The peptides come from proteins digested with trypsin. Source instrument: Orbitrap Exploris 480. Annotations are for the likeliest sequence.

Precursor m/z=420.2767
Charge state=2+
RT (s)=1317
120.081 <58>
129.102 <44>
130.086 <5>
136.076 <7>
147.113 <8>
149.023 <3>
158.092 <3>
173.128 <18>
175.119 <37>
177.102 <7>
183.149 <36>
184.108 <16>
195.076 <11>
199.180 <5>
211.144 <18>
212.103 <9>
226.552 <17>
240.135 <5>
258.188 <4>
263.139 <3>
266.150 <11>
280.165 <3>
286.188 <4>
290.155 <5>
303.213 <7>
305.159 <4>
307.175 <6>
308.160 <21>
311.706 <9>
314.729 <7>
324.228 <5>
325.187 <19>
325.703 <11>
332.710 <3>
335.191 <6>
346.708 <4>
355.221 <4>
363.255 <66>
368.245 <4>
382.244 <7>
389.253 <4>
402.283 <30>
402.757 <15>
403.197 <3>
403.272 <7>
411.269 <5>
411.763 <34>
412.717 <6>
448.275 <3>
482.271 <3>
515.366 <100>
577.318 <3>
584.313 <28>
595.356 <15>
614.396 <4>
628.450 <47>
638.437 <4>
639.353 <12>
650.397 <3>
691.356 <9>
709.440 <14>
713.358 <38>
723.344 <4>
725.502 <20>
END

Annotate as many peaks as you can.
175.119: y1 +R, 303.213: y2 +K, 402.283: y3 +V, 515.366: y4 +L, 258.188: y4++, 628.450: y5 +I, 314.729: y5++, 725.502: y6 +P, 363.255: y6++, 212.103: b2 +NP, 325.187: b3 +I, 158.092: y1-NH3, 286.188: y2-NH3, 195.076: b2-NH3, 307.175: b3-H2O, 308.160: b3-NH3, 184.108: a2, 411.269: precursor-H2O++, 411.763: precursor-NH3++, 183.149: int(PI-CO), 211.144: int(PI), 324.228: int(PIL)

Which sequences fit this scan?
NPILVKR 99%